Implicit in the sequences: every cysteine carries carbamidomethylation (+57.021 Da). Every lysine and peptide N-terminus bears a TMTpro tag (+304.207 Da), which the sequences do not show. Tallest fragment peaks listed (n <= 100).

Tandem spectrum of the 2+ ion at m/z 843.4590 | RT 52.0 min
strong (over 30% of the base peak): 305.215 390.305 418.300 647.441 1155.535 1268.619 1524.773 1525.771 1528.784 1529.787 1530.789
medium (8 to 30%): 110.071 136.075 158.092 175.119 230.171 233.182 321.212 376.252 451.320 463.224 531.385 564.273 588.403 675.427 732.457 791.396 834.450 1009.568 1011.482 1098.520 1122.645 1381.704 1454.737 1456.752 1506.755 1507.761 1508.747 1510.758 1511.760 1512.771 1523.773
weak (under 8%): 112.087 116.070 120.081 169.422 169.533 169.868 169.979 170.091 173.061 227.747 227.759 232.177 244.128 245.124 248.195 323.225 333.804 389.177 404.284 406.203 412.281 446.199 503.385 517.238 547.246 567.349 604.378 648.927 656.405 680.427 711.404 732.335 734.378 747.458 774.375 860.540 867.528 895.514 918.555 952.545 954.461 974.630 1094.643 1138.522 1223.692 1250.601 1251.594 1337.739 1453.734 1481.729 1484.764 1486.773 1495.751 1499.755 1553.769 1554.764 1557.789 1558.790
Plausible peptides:
- LLGSGYGGLTGGSSR, very high
Precursor error: -2.0 ppm | Species: Homo sapiens | Residues whose order the peaks leave open: none
Peak annotations:
y1: 175.119
y4: 406.203
y5: 463.224
y6: 564.273
y8: 734.378
y9: 791.396
y10: 954.461
y11: 1011.482
y12: 1098.520
y13: 1155.535
y14: 1268.619
b1: 418.300
b2: 531.385
b3: 588.403
b4: 675.427
b5: 732.457
b6: 895.514
b7: 952.545
b8: 1009.568
b9: 1122.645
b10: 1223.692
b12: 1337.739
y1-NH3: 158.092
y2-NH3: 245.124
y4-NH3: 389.177
y5-NH3: 446.199
y6-NH3: 547.246
y9-NH3: 774.375
y13-NH3: 1138.522
y14-H2O: 1250.601
y14-NH3: 1251.594
a1: 390.305
a2: 503.385
a4: 647.441
a6: 867.528
a9: 1094.643
p-H2O^2+: 834.450
immonium R-NH3: 112.087
immonium Y: 136.075
tag ion: 305.215

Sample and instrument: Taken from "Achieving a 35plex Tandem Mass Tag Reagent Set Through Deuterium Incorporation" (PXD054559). The sample derives from Homo sapiens. Experimental condition: material: cells. Digested with trypsin. Note that fragmentation was by HCD.